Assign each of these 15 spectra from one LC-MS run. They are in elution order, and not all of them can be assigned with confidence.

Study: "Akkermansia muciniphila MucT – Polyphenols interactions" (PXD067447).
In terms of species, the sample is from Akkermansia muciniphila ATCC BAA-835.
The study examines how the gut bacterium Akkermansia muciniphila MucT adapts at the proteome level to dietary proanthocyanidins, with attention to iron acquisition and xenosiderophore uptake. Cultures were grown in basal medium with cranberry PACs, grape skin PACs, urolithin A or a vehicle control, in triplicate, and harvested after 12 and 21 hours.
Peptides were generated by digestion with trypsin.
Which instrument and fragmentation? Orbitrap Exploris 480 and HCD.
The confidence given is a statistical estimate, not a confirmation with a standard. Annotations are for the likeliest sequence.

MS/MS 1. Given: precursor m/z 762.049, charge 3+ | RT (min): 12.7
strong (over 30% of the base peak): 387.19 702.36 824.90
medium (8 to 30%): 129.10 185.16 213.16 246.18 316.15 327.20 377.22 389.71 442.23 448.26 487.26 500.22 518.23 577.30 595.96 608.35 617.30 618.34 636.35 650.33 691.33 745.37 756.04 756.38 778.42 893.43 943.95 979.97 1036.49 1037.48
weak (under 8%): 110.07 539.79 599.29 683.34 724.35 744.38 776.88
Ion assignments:
ion	m/z
imm(H)	110.07
a2+	185.16
b2+	213.16
b3+	327.20
y7++	389.71
y5+	487.26
y11++	539.79
a6+	608.35
b6-H2O+	618.34
b6+	636.35
y6+	650.33
y14++	683.34
y21+++	691.33
prec-H2O+++	756.04
prec-NH3+++	756.38
y7+	778.42
y17++	824.90
y18++	893.43
y19++	943.95
y21++	1036.49
Best match: LVNATHPGESEASGGVKYGASPR
Conf.: probable
Organism: Akkermansia muciniphila | Residues the ladder does not order: L1-V2, P7-E9, S10-A12, S13-V16, G19-R23

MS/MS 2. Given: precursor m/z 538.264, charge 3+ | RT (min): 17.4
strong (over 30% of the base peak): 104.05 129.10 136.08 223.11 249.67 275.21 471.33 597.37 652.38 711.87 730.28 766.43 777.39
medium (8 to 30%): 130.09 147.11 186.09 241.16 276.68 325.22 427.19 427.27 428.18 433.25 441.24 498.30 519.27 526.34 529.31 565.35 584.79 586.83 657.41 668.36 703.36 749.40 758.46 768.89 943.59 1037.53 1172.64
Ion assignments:
ion	m/z
imm(M)	104.05
y1-H2O+	129.10
y1-NH3+	130.09
imm(Y)	136.08
y1+	147.11
b4-H2O+	427.19
b4-NH3+	428.18
y7++	433.25
y9++	519.27
y4+	565.35
y10++	584.79
y5+	652.38
b7-H2O+	730.28
y6-NH3+	749.40
y6+	766.43
y9+	1037.53
Best match: QTTNMGDVNSYVRK
Conf.: confident
Organism: Akkermansia muciniphila | Residues the ladder does not order: Q1-N4, G6-D7, Y11-R13
Likely co-fragmented peptide: IKGQVAMSYDNGKTWPVKK (4+, m/z 538.29): y2+ 275.21, b4+ 427.27, y4+ 471.33, b5+ 526.34, b6+ 597.37, y5+ 657.41, y6+ 758.46, y10+ 1172.64

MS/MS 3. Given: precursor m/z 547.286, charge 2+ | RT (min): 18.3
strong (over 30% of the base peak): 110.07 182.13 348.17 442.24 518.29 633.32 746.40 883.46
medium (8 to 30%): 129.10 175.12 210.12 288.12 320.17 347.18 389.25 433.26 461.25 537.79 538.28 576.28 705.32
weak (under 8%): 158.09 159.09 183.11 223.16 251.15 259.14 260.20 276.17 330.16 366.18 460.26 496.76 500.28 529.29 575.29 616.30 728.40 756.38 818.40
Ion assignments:
ion	m/z
imm(H)	110.07
y1-NH3+	158.09
y1+	175.12
a2+	183.11
int(HL-CO)	223.16
int(HL)	251.15
y2-NH3+	259.14
y2+	276.17
a3+	320.17
b3-H2O+	330.16
b3+	348.17
int(HLD)	366.18
y3+	389.25
a4+	433.26
y7++	442.24
b4+	461.25
y4-H2O+	500.28
y4+	518.29
prec-H2O++	538.28
b5+	576.28
y5-NH3+	616.30
y5+	633.32
b6+	705.32
y6-H2O+	728.40
y6+	746.40
b7+	818.40
y7+	883.46
Best match: [-17.0265]-QVHLDELTR
Conf.: confident
Organism: Akkermansia muciniphila | Residues the ladder does not order: Q1-V2

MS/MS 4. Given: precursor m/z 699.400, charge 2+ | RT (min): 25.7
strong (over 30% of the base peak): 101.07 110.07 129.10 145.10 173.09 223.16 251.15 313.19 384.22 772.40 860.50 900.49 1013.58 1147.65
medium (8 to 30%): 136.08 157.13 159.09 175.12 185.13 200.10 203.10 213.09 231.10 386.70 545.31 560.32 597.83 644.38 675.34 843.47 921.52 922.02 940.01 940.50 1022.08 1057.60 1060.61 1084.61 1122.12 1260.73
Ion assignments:
ion	m/z
imm(Q)	101.07
imm(H)	110.07
imm(Y)	136.08
y1+	175.12
a2+	223.16
b2+	251.15
y7-NH3+	843.47
y7+	860.50
y9+	1060.61
y10+	1147.65
y11+	1260.73
Best match: HISSLPVQYVVR
Conf.: probable
Organism: Akkermansia muciniphila | Residues the ladder does not order: S4-L5, P6-V11
Likely co-fragmented peptide: AIQALGAQVQIER (2+, m/z 698.90): b2+ 185.13, b3+ 313.19, b4+ 384.22, y4+ 545.31, y5+ 644.38, y8+ 900.49, y9+ 1013.58, y10+ 1084.61

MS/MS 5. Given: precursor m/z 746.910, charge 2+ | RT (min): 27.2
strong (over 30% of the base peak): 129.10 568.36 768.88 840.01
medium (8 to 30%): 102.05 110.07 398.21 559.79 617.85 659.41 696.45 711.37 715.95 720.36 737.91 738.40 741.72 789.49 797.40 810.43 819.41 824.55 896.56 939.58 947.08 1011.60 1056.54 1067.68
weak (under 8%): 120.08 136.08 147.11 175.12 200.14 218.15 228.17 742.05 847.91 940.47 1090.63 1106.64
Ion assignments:
ion	m/z
imm(E)	102.05
imm(Y)	136.08
y1+	175.12
b10++	559.79
b7+	720.36
prec-H2O++	737.91
prec-NH3++	738.40
Best match: LYGGLSERIETVR
Conf.: probable
Organism: Akkermansia muciniphila | Residues the ladder does not order: L1-E7, R8-E10, T11-V12

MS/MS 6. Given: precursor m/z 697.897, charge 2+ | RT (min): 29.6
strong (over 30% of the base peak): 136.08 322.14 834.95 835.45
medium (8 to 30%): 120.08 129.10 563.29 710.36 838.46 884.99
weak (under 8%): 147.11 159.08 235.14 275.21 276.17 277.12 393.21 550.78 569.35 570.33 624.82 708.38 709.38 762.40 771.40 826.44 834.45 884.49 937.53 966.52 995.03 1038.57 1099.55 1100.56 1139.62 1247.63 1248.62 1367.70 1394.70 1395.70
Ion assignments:
ion	m/z
imm(F)	120.08
y5+	563.29
y6+	710.36
y7+	838.46
y8+	937.53
y9+	1038.57
y10+	1139.62
Best match: AALTTVKFPGFSR
Conf.: probable
Organism: Akkermansia muciniphila | Residues the ladder does not order: A1-L3, P9-R13

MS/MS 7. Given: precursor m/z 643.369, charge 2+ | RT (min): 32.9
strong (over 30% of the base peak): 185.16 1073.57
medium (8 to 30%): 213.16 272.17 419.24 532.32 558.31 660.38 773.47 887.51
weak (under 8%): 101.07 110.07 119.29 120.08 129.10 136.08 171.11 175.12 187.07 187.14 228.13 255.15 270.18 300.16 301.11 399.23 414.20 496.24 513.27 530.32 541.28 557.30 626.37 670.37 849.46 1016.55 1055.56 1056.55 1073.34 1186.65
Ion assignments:
ion	m/z
imm(Q)	101.07
imm(F)	120.08
int(IG)	171.11
y1+	175.12
a2+	185.16
int(GE)	187.07
b2+	213.16
int(NI)	228.13
y2-NH3+	255.15
b3+	270.18
y2+	272.17
int(IGE)	300.16
int(GEN)	301.11
b4+	399.23
int(IGEN)	414.20
y3+	419.24
b5-NH3+	496.24
b5+	513.27
y4+	532.32
y5+	660.38
y6+	773.47
y7+	887.51
y8+	1016.55
y9-H2O+	1055.56
y9-NH3+	1056.55
y9+	1073.57
y10+	1186.65
Best match: VIGENIQLFPR
Conf.: confident
Organism: Akkermansia muciniphila | Residues the ladder does not order: none

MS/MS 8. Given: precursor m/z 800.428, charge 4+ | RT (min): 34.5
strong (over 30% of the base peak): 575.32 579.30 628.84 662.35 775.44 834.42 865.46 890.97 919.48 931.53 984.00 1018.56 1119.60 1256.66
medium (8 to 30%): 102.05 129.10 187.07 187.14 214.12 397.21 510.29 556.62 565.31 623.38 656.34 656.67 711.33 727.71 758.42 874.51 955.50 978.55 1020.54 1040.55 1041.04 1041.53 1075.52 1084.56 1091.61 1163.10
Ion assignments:
ion	m/z
imm(E)	102.05
y1-H2O+	129.10
int(GE)	187.07
b17+++	556.62
y5+	575.32
b11++	579.30
b12++	628.84
b20+++	656.34
y6+	662.35
b22+++	727.71
y7+	775.44
b17++	834.42
y8+	874.51
b18++	890.97
b19++	919.48
y9+	931.53
b20++	984.00
y10+	1018.56
b10+	1020.54
b21++	1040.55
b21++ 13C	1041.04
y11+	1119.60
b24++	1163.10
b12+	1256.66
Best match: GAPPRAHYAVHVPGGEAIGELTSGVLSPSLMK
Conf.: probable
Organism: Akkermansia muciniphila | Residues the ladder does not order: G1-V10, P13-A17, P28-K32

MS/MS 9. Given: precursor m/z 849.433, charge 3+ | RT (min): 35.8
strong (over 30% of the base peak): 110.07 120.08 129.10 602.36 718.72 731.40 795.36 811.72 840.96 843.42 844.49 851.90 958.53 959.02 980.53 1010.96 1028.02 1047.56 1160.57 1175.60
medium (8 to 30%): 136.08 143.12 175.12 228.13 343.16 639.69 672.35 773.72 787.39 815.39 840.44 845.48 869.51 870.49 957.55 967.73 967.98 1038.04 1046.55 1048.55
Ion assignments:
ion	m/z
y1+	175.12
b2+	228.13
b3+	343.16
y5+	602.36
y6+	731.40
y21+++	773.72
b15++	795.36
prec-H2O+++	843.42
y7+	844.49
b16++	851.90
y18++	980.53
y19++	1038.04
y10+	1175.60
Best match: LNDEDGGKKDVSLCDLLEGLKER
Conf.: probable
Organism: Akkermansia muciniphila | Residues the ladder does not order: L1-N2, G6-L13, C14-D15, G19-E22

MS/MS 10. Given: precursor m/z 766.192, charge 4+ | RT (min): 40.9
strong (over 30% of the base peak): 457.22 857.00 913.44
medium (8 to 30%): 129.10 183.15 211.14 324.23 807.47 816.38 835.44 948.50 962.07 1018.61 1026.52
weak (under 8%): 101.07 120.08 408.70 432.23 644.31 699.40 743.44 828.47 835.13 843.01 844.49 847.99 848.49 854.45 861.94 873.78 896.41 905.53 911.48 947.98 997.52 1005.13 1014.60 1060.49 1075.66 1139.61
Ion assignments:
ion	m/z
imm(Q)	101.07
imm(F)	120.08
y1-H2O+	129.10
int(PL-CO)	183.15
int(PL)	211.14
b3-NH3+	324.23
y7++	408.70
y8++	457.22
b14++	743.44
b15++	807.47
y7+	816.38
b8+	844.49
b16-H2O++	847.99
b16-NH3++	848.49
b16++	857.00
y8-NH3+	896.41
b17++	905.53
y8+	913.44
b18++	962.07
b10+	1014.60
b19++	1018.61
y9+	1026.52
y10+	1139.61
Best match: KIVGLEGFGIKITEQVPLIIPPNEQNSK
Conf.: probable
Organism: Akkermansia muciniphila | Residues the ladder does not order: K1-F8, G9-I10, K11-E14, P22-K28

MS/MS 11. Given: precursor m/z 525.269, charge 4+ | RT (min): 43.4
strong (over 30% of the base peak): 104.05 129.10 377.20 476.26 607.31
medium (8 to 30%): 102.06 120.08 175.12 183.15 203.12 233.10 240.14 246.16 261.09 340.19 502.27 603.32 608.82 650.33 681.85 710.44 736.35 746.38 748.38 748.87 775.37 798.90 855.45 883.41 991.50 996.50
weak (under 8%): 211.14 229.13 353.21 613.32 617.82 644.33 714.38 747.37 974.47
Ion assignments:
ion	m/z
imm(E)	102.06
imm(M)	104.05
imm(F)	120.08
y1+	175.12
y2-NH3+	229.13
a2+	233.10
y2+	246.16
b2+	261.09
y3+	377.20
y4+	476.26
b4+	502.27
b5+	603.32
y5+	607.31
y16+++	613.32
y10-H2O++	617.82
b12++	681.85
y6+	736.35
b13++	746.38
a7+	747.37
y13++	748.38
b7+	775.37
y14++	798.90
y15++	855.45
y7+	883.41
b9+	974.47
y8+	996.50
Best match: MEKLTGDAQKLFEMVMAR
Conf.: confident
Organism: Akkermansia muciniphila | Residues the ladder does not order: M1-E2, G6-D7, A8-Q9

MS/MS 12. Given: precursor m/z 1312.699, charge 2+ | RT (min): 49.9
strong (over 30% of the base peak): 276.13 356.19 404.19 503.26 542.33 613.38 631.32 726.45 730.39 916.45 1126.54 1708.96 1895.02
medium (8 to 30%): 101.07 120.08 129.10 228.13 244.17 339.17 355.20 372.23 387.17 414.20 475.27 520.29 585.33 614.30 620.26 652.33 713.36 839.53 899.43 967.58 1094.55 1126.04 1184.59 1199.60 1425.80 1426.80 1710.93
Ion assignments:
ion	m/z
imm(Q)	101.07
imm(F)	120.08
y1-H2O+	129.10
int(QV)	228.13
y2+	244.17
b2+	276.13
y3-NH3+	355.20
int(QQV)	356.19
y3+	372.23
b3-NH3+	387.17
b3+	404.19
int(QVGE)	414.20
a4+	475.27
b4+	503.26
y5+	542.33
b5-NH3+	614.30
b5+	631.32
b6-NH3+	713.36
y7+	726.45
b6+	730.39
y8+	839.53
b8-NH3+	899.43
b8+	916.45
y9+	967.58
b11+	1199.60
y13+	1425.80
y13+ 13C	1426.80
y16+	1708.96
y18+	1895.02
Best match: FQQVQVGEPSVEDTIQILAGIQPK
Conf.: confident
Organism: Akkermansia muciniphila | Residues the ladder does not order: F1-Q2, G7-E8, P9-V11, E12-I15, L18-A19, G20-I21, P23-K24

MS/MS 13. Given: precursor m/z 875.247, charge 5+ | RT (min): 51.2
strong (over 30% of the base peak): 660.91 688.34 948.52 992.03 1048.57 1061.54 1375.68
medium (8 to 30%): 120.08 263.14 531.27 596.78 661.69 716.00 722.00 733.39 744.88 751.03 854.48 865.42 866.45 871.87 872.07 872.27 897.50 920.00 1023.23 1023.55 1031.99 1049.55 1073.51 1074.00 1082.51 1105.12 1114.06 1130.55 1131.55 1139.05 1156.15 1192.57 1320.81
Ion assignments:
ion	m/z
imm(F)	120.08
y17+++	661.69
b19+++	722.00
y14++	854.48
y15++	920.00
y16++	948.52
y17++	992.03
b18++	1031.99
y18++	1048.57
b19-H2O++	1073.51
b19-NH3++	1074.00
b19++	1082.51
y19++	1105.12
b20-NH3++	1130.55
b20++	1139.05
Best match: LSEEDPTFRVKTDEETGQTLISGMGELHLEIIIDRLMR
Conf.: possible

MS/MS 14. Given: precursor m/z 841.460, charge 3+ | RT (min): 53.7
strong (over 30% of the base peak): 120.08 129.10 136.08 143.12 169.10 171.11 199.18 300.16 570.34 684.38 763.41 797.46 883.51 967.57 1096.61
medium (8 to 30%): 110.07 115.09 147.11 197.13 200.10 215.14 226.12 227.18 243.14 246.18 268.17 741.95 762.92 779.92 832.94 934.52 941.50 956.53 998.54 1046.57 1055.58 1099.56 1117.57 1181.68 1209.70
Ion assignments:
ion	m/z
a2+	143.12
b2+	171.11
int(GPL)	268.17
int(IEG)	300.16
y6+	570.34
y7+	684.38
y8+	797.46
y10+	967.57
y11+	1096.61
b11-H2O+	1099.56
b11+	1117.57
y12+	1209.70
Best match: LGCLLDINSSTPVIEGLINGGPLAR
Conf.: probable
Organism: Akkermansia muciniphila | Residues the ladder does not order: L1-G2, C3-T11, P12-V13, G16-L17, G20-R25

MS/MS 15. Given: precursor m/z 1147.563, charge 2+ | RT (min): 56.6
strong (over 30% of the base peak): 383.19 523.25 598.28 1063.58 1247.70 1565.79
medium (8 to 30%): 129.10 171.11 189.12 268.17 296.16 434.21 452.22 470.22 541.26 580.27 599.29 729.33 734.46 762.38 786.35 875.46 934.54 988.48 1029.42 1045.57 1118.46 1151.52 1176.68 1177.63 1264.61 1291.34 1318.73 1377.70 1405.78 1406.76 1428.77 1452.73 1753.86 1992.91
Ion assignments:
ion	m/z
y2-H2O+	171.11
y2+	189.12
a3+	268.17
b3+	296.16
b4+	383.19
b5-H2O+	452.22
b5+	470.22
b6-H2O+	523.25
b6+	541.26
b7-H2O+	580.27
b7+	598.28
b8+	729.33
y6+	734.46
b9+	786.35
y8+	934.54
b12-H2O+	1029.42
y9-H2O+	1045.57
y9+	1063.58
b13+	1118.46
y11+	1247.70
y12+	1318.73
y13+	1405.78
y15+	1565.79
y17+	1753.86
b20+	1992.91
Best match: [-17.0265]-QAISSAGMGCSAAIEAERYLLGL
Conf.: confident
Organism: Akkermansia muciniphila | Residues the ladder does not order: Q1-I3, A16-E17, R18-L20, G22-L23